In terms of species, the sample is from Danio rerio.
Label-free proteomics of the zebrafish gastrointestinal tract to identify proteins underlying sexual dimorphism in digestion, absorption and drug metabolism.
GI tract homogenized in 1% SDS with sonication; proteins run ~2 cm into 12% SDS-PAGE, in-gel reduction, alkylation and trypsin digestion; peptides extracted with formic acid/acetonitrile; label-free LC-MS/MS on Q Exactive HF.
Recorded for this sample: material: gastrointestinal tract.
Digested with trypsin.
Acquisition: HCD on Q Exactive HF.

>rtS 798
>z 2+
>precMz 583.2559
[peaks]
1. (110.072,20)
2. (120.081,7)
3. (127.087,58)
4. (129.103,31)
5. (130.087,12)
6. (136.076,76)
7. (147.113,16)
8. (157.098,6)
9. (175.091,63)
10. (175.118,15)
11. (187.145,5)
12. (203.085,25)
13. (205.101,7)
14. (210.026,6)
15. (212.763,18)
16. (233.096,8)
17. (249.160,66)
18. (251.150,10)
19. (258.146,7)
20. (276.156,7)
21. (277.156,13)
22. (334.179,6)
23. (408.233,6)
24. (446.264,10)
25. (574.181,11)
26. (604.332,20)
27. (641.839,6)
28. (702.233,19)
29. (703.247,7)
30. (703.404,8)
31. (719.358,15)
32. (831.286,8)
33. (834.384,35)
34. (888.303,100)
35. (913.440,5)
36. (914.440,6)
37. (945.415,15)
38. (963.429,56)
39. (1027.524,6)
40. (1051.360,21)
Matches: {"AMEDDGTGLEK": 0.99}
Modified residues: none
Monoisotopic mass: 1164.4969 Da
Error: +0.3 ppm
Bond coverage: 7 of 10
From protein: Serpin B6 (serpinb1l3, Q7T309)
Protein positions: 236-246
Peptide ends: one end was not made by the enzyme
Peak identities: y1 at 147.113, y2 at 276.156, y4 at 446.264, y6 at 604.332, y7 at 719.358, y8 at 834.384, y9 at 963.429, b2 at 203.085, y1-H2O at 129.103, y1-NH3 at 130.087, y2-H2O at 258.146, y9-H2O at 945.415, a2 at 175.091